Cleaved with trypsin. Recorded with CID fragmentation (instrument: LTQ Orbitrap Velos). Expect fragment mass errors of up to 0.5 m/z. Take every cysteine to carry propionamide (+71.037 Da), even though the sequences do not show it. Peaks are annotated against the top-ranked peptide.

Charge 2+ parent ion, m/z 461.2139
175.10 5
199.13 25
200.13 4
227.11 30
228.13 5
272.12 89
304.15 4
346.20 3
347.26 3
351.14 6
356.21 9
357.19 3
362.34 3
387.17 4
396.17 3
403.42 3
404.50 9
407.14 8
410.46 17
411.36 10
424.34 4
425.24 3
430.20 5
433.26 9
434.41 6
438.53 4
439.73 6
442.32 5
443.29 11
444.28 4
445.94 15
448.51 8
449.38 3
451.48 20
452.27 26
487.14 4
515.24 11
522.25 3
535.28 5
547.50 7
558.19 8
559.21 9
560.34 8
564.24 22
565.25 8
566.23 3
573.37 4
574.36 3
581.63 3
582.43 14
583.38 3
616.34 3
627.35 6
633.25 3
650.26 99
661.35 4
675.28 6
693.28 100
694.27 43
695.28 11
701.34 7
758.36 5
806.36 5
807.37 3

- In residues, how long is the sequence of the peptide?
  Its length is 7 residues.

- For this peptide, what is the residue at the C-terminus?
  R = arginine.

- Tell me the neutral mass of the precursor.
  The expression (m/z − 1.00728) × 2 evaluates to 920.413 Da.

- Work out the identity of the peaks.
  175.10: y1+ +R, 272.12: y2+ +P, 387.17: y3+ +D, 515.24: y4+ +Q, 701.34: y5+ +W, 758.36: y6+ +G, 407.14: b3+ +YGW, 535.28: b4+ +Q, 650.26: b5+ +D, 633.25: b5-NH3+, 452.27: prec-H2O++

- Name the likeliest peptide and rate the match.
  YGWQDPR (confidence 0.99)

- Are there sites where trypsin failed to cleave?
  No.

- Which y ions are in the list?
  y1, y2, y3, y4, y5 and y6.

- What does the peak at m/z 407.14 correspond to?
  The peak at m/z 407.14 is b3+: the first 3 residues (YGW), charge 1+.

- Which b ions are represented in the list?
  b3, b4 and b5.